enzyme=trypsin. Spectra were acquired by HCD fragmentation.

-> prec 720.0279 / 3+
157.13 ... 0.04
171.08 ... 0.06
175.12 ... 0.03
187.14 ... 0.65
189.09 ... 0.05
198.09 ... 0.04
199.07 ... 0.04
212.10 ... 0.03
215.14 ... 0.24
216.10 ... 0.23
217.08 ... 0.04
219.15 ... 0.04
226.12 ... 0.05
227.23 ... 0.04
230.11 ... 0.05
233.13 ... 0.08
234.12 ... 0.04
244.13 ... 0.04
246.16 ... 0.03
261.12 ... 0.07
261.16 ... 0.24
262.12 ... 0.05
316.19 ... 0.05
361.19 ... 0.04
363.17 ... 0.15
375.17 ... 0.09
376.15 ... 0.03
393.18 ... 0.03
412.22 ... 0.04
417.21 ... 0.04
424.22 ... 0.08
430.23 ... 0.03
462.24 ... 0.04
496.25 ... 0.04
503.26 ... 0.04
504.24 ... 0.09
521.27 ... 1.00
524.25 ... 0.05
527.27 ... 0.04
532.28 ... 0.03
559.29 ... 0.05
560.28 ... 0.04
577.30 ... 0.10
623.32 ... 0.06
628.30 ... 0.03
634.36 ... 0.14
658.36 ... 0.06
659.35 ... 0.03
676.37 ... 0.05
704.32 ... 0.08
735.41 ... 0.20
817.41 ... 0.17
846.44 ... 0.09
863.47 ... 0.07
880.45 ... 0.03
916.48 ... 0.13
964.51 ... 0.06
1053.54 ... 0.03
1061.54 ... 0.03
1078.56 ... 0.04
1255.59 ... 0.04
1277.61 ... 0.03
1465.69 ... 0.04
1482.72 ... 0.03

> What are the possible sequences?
{"TLTNFVSTSENTQTLPYNK": 0.99}

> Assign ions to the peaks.
171.08 → internal ST-H2O
187.14 → a2
189.09 → internal ST
198.09 → internal TN-H2O
199.07 → internal SE-H2O
212.10 → internal TQ-H2O
215.14 → b2
216.10 → internal TN
217.08 → internal SE
230.11 → internal TQ
233.13 → internal PY-CO
234.12 → internal NF-CO
244.13 → y2-NH3
261.12 → internal PY
261.16 → y2
262.12 → internal NF
316.19 → b3
361.19 → internal NFV
363.17 → internal TNF
375.17 → internal PYN
412.22 → b4-H2O
424.22 → y3
430.23 → b4
462.24 → internal TNFV
503.26 → y4-H2O
504.24 → y4-NH3
521.27 → y4
559.29 → b5-H2O
560.28 → b5-NH3
577.30 → b5
634.36 → y5
658.36 → b6-H2O
676.37 → b6
735.41 → y6
846.44 → b8-H2O
863.47 → y7
964.51 → y8
1078.56 → y9
1277.61 → b12-H2O
1465.69 → y13-NH3
1482.72 → y13

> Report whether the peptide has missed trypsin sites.
None present.

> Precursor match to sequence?
+1.3 ppm, based on a calculated m/z of 720.0269.

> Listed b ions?
b2, b3, b4, b5 and b6.